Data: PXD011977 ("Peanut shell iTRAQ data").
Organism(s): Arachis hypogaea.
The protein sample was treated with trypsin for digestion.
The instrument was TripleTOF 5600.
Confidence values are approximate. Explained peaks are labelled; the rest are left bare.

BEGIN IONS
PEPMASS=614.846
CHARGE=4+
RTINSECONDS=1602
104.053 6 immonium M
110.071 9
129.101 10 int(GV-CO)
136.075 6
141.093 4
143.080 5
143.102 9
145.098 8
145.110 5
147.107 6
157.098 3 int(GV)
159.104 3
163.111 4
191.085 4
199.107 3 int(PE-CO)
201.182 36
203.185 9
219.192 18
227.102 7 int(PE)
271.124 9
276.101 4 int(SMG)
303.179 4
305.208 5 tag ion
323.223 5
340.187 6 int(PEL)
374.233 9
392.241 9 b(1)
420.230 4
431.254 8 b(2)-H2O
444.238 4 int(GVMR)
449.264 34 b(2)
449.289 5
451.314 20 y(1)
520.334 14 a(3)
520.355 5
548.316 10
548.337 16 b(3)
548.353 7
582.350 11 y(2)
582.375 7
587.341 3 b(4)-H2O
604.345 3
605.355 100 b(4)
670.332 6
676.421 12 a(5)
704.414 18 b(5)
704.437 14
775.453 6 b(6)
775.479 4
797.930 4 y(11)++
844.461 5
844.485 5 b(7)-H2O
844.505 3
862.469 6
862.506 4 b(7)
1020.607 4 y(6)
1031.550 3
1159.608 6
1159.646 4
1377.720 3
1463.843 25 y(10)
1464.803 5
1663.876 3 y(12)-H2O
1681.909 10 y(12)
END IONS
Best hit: [+304.2054]-SGVGVASMGVMRPELVMK[+304.2054] (99%)
Mods: an iTRAQ 8-plex tag on the N-terminus and an iTRAQ 8-plex tag on K18 | Share of listed intensity explained: 58% | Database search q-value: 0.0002 | Neutral mass: 2455.355 Da | Order not shown by the fragments: G9-R12, P13-V16